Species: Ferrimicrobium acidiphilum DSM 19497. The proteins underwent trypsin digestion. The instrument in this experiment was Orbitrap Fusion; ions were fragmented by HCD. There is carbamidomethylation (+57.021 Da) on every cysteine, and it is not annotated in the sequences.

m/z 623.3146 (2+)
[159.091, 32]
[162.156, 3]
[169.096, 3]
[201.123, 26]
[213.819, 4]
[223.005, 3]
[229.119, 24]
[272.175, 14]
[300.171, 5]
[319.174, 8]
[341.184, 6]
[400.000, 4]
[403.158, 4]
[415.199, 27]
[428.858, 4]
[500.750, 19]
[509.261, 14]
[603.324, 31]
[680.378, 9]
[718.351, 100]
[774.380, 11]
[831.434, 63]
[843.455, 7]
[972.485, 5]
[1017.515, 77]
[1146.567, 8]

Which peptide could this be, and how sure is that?
VEWIDGNIGSR
Reliability: high, 99%
Not ruled out: n/a

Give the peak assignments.
159.091 immonium W, 201.123 a2, 229.119 b2, 272.175 int WI-CO, 300.171 int WI, 319.174 y3, 415.199 b3, 500.750 y9-NH3^2, 509.261 y9^2, 603.324 y6, 718.351 y7, 831.434 y8, 1017.515 y9, 1146.567 y10

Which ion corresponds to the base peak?
At m/z 718.351 the ion is y7, which denotes the last 7 residues (DGNIGSR), charge 1+.

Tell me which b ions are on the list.
b2 and b3.

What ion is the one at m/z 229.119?
m/z 229.119 is assigned as b2, that is, the first 2 residues (VE), charge 1+.